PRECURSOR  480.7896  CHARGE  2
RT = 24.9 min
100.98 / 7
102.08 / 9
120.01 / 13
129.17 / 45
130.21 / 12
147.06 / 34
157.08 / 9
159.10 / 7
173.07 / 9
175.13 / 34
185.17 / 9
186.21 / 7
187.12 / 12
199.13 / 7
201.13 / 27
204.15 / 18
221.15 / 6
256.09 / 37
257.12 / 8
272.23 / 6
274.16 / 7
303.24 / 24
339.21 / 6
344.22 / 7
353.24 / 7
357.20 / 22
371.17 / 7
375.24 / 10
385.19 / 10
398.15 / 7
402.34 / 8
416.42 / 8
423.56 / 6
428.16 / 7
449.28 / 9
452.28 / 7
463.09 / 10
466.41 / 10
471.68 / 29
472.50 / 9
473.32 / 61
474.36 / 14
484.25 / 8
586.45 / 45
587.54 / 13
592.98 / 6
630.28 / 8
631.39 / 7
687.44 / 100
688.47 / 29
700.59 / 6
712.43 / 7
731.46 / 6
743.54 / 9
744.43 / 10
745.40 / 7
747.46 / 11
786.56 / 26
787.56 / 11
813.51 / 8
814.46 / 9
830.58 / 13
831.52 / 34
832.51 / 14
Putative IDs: {"SSVTIGLVGK": "high"}
Molecular formula: C42H77N11O14 | Calculated mass: 959.5651 Da | Error: -0.5 ppm | Intensity explained: 61% | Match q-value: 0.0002 | Source protein: CTP synthase (pyrG, B8I598) | Organism: Ruminiclostridium cellulolyticum | Observed mass: 959.565 Da | Residues the ladder does not order: none
Peak labels: 687.44 is y7+, 473.32 is y5+, 129.17 is y1-H2O+, 586.45 is y6+, 256.09 is b3-H2O+, 147.06 is y1+ or a2+, 175.13 is b2+, 688.47 is y7+ isotope, 471.68 is parent-H2O++, 786.56 is y8+, 303.24 is y3+, 357.20 is b4-H2O+, 204.15 is y2+, 474.36 is y5+ isotope, 587.54 is y6+ isotope, 187.12 is y2-NH3+, 787.56 is y8+ isotope, 375.24 is b4+, 157.08 is b2-H2O+, 814.46 is b9+, 416.42 is y4+, 274.16 is b3+, 344.22 is y7++

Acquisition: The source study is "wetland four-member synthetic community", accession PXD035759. Conditions of this sample: organism: Ruminiclostridium cellulolyticum + Desulfovibrio vulgaris + Methanospirillum hungatei + Methanosaeta concilii; strain: H10 + Hildenborough + JF-1 + GP6; material: cells (quad-culture cell pellet); medium: modified VM medium with 10 g/L cellulose. Enzyme used for proteolysis: trypsin. Acquisition details: instrument LTQ Orbitrap Elite, fragmentation HCD. Fragments were measured at unit resolution, so match them within 0.5 m/z.